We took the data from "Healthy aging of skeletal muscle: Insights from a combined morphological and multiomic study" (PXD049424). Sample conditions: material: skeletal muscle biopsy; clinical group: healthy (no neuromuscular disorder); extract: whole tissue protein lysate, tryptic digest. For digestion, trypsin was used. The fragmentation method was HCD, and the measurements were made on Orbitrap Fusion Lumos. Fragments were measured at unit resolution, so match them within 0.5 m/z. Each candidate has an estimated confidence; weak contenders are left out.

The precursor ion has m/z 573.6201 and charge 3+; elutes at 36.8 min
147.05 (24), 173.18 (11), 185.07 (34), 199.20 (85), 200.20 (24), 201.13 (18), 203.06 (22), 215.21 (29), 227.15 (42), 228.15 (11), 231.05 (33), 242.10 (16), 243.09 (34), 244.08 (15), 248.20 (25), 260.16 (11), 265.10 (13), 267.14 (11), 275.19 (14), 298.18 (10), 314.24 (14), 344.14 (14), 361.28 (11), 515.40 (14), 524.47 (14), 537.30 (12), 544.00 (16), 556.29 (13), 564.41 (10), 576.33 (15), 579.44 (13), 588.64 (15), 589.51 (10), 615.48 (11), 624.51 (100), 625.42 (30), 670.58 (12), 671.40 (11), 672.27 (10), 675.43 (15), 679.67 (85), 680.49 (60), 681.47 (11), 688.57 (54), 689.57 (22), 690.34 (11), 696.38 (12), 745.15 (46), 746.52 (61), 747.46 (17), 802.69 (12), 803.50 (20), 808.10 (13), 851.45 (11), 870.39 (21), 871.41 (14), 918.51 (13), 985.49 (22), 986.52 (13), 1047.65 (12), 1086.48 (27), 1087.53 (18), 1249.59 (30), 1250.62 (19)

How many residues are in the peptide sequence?
A total of 15 residues.

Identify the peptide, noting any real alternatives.
DDLQAEEDKVNTLTK
How sure: 99%

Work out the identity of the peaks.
[(147.05, "y1 +K"), (248.20, "y2 +T"), (361.28, "y3 +L"), (576.33, "y5 +NT"), (675.43, "y6 +V"), (803.50, "y7 +K"), (918.51, "y8 +D"), (1047.65, "y9 +E"), (524.47, "y9^2"), (624.51, "y11^2 +AE"), (688.57, "y12^2 +Q"), (745.15, "y13^2 +L"), (802.69, "y14^2 +D"), (231.05, "b2 +DD"), (344.14, "b3 +L"), (679.67, "b12^2"), (203.06, "a2")]